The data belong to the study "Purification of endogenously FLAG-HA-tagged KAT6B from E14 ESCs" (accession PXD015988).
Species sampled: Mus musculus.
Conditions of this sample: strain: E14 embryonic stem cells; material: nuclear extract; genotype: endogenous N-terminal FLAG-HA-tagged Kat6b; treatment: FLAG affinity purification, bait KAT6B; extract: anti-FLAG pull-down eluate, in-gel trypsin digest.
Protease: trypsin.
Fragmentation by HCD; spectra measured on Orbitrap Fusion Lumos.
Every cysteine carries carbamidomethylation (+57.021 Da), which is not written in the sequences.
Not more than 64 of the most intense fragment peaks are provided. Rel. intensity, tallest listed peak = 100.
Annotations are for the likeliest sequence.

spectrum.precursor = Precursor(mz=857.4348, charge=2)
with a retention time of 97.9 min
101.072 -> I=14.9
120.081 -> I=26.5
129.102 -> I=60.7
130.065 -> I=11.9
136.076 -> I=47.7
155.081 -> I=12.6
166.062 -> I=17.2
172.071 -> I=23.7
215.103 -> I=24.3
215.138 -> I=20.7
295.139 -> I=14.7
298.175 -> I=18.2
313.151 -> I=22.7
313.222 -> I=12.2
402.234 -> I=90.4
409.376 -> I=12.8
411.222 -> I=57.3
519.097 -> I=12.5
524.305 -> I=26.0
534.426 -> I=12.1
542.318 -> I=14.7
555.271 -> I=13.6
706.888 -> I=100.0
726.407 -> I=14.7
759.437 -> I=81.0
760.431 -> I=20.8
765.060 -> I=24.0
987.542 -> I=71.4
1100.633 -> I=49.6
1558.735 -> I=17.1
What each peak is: y7 759.437, y9 987.542, y10 1100.633, y14++ 706.888, internal PGGT 313.151
Putative peptide: EGDPGGTLEVTEAALVR, 90%
Calculated monoisotopic mass: 1712.8581 Da
Precursor error: -1.8 ppm
Backbone bonds with an ion: 4 of 16
Protein's organism: Mus musculus
Neutral mass: 1712.855 Da
Order taken from the database: E1-D3, P4-T7, E9-V10, T11-R17